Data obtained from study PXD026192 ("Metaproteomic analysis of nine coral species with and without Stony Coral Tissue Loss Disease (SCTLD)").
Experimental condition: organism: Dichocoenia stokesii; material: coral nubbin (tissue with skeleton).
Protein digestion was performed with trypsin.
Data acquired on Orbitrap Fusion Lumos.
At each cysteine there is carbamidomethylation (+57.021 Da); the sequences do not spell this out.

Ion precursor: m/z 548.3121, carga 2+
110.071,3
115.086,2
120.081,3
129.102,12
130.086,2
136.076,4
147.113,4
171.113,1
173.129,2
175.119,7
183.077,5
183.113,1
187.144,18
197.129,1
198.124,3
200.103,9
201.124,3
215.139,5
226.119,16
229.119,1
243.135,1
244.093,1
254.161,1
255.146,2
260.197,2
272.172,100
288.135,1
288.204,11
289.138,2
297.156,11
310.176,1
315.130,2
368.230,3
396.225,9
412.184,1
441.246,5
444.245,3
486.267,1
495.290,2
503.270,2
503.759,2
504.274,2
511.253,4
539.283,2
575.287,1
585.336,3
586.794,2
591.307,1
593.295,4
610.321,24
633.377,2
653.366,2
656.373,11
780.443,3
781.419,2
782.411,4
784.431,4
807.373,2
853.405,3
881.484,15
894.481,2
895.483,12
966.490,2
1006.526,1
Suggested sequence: TLPQAVVDPR
Conf.: 0.99
Modified residues: none
Molecular formula: C48H82N14O15
Theoretical neutral mass: 1094.6084 Da
Matched intensity: 66%
Bond coverage: 7 of 9
Order taken from the database: T1-L2, V7-D8
Matched peaks: 171.11: int. AV | 175.12: y1 | 187.14: a2 | 197.13: b2-H2O | 198.12: int. PQ-CO | 200.10: int. QA | 215.14: b2 | 226.12: int. PQ | 254.16: y2-H2O | 255.15: y2-NH3 | 272.17: y2 | 297.16: int. PQA | 396.23: int. PQAV | 441.25: y8 2+ | 486.27: y4 | 495.29: int. PQAVV | 585.34: y5 | 610.32: int. PQAVVD | 656.37: y6 | 784.43: y7 | 881.48: y8